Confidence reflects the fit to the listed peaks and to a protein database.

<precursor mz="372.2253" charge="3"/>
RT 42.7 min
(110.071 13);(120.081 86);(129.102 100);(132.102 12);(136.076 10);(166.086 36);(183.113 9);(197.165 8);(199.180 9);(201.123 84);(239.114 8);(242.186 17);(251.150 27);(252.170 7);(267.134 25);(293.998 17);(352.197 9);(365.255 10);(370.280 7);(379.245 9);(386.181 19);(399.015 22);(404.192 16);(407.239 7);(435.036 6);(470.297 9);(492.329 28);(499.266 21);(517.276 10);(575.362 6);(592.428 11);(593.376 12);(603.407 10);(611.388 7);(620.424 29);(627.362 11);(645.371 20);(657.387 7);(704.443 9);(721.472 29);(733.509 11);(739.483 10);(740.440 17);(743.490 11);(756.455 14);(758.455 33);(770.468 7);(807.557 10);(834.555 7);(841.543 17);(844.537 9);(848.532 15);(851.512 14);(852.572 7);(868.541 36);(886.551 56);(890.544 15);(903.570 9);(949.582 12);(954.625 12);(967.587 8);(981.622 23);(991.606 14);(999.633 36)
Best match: LLKKHLDTF
Posterior probability: 0.95
Alternatives: -
Mods: none; Chemical formula: C53H87N13O13; Monoisotopic mass: 1113.6546 Da; Intensity explained: 23%; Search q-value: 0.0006; Source protein: Thiopurine S-methyltransferase (TPMT, P51580); Precursor neutral mass: 1113.654 Da; Residues the ladder does not order: L1-K4
Peak assignments: 110.07: immonium H; 120.08: immonium F; 166.09: y1; 199.18: a2; 242.19: b4²⁺; 267.13: y2; 370.28: internal-LKK; 379.25: internal-KHL; 592.43: a5; 620.42: b5; 733.51: b6; 848.53: b7; 949.58: b8

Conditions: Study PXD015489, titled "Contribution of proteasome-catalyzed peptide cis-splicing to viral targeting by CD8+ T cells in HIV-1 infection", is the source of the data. The sample is from Homo sapiens. Conditions of this sample: strain: C8166; material: T cell line cells; treatment: uninfected; extract: HLA class I-bound peptides (W6/32 immunoprecipitation). Take into account that no protease digestion was applied to these peptides. Run on Orbitrap Fusion Lumos.